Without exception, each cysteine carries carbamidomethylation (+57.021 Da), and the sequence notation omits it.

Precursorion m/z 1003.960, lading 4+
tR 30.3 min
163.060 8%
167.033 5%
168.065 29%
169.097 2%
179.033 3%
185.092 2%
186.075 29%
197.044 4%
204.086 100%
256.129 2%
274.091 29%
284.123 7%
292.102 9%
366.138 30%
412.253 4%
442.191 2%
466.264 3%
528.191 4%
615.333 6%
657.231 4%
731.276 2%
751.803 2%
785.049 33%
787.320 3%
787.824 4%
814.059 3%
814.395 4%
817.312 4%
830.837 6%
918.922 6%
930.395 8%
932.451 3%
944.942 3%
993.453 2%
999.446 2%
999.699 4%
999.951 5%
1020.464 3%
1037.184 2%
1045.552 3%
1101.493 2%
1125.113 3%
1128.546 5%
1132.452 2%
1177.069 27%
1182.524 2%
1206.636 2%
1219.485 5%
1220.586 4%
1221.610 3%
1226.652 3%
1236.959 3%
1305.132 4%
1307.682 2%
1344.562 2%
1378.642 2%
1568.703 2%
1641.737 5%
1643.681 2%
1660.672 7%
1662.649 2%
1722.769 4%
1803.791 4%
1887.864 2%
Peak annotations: y22+++ at 785.049; y22++ at 1177.069; b8 at 930.395; b16 at 1660.672; internal PAD at 284.123; y5 at 615.333; precursor-NH3++++ 13C at 999.951; b11 at 1219.485; y21++ at 1128.546; y23+++ 13C at 814.395; internal PDAED at 528.191; precursor-NH3++++ at 999.699; y23++ at 1220.586; b7 at 817.312; internal PPTGL at 466.264; y9 at 1045.552; y23+++ at 814.059; b10 at 1132.452; precursor-H2O++++ at 999.446; a2 at 185.092; internal PADAS at 442.191; y17 at 1887.864; internal SPA at 256.129
Peptide call: DPSCQTQISDSPADASPPTGLPDAEDSEVSSQKPIEEK
Estimated probability: 90%
Alternative assignments: nothing close
Modifications: only the fixed ones
Calculated monoisotopic mass: 4011.8015 Da
Bonds covered: 10 of 37
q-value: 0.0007
Residues whose order the peaks leave open: D1-Q7, S9-D10, P12-A15, P18-L21, P22-V29, S30-K33, P34-K38

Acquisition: Proteins digested either in solution (ISD) or by protein aggregation capture (PAC); optional plasma pretreatments coded SMSC and RPR; LC-MS/MS proteomics. Digested with trypsin. For these spectra the fragmentation method was HCD.